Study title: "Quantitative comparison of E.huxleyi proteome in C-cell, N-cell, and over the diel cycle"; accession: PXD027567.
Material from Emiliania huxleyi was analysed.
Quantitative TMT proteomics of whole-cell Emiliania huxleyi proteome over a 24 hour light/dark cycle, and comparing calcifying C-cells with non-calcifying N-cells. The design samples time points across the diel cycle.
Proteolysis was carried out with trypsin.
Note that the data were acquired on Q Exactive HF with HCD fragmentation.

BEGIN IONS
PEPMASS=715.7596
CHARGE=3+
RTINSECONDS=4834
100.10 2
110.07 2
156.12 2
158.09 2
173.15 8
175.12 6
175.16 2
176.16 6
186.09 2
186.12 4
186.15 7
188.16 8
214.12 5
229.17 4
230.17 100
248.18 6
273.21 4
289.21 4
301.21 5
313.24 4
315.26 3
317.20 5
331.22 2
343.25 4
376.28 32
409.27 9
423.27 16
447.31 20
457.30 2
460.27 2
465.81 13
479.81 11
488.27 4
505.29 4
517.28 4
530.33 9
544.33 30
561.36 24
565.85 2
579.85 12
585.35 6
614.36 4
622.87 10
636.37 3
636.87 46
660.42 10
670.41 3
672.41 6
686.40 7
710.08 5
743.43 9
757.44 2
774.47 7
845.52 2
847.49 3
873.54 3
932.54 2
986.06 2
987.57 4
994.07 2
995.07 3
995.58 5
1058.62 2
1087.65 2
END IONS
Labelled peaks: 376.28: y(1) +K[TMT6plex], 447.31: y(2) +A, 561.36: y(3) +N, 660.42: y(4) +V, 774.47: y(5) +N, 873.54: y(6) +V, 987.57: y(7) +N, 1058.62: y(8) +A, 317.20: b(1) +[TMT6plex]-S, 488.27: b(3) +GN, 845.52: b(4) +K[TMT6plex], 423.27: b(4)++, 479.81: b(5)++ +I, 1087.65: b(6) +E, 544.33: b(6)++, 579.85: b(7)++ +A, 636.87: b(8)++ +N, 686.40: b(9)++ +V, 743.43: b(10)++ +N, 757.44: y(5)-NH3, 289.21: a(1), 460.27: a(3), 710.08: p-NH3+++, 158.09: internal-AN-CO, 186.09: internal-AN, 186.12: internal-NV-CO, 214.12: internal-NV, 230.17: tag ion
Top hit: [TMT6plex]-SGNK[TMT6plex]IEANVNVNAK[TMT6plex] [confident]
Theoretical neutral mass: 2144.2522 Da | Precursor mass error: +2.2 ppm | Share of listed intensity explained: 69% | Cleavages seen: 12 of 13 | Taxon: Emiliania huxleyi | Measured neutral mass: 2144.257 Da | Stretches of unproven order: G2-N3